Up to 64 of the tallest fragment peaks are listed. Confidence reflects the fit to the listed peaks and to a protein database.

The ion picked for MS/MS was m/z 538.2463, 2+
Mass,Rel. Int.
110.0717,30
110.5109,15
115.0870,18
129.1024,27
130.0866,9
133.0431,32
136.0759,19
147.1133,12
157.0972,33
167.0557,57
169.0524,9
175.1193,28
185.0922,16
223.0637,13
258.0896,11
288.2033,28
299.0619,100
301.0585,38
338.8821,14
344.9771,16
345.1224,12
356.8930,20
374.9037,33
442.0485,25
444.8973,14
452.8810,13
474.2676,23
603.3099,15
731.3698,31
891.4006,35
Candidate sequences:
1. SPC[+57.0215]QEGELR (near certain)
Explained intensity: 34%
Cleavages seen: 6 of 8
Observed mass: 1074.478 Da
Residues the ladder does not order: S1-P2, G6-E7
Matched peaks: 175.1193 [y(1) +R] | 288.2033 [y(2) +L] | 474.2676 [y(4) +GE] | 603.3099 [y(5) +E] | 731.3698 [y(6) +Q] | 891.4006 [y(7) +C[+57.0215]] | 185.0922 [b(2) +SP] | 345.1224 [b(3) +C[+57.0215]] | 157.0972 [a(2)] | 133.0431 [imm C(cam)]

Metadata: Organism(s): Rattus norvegicus. Conditions of this sample: method: nanoLC-MS/MS, data-dependent acquisition, label-free. Enzyme used for proteolysis: trypsin.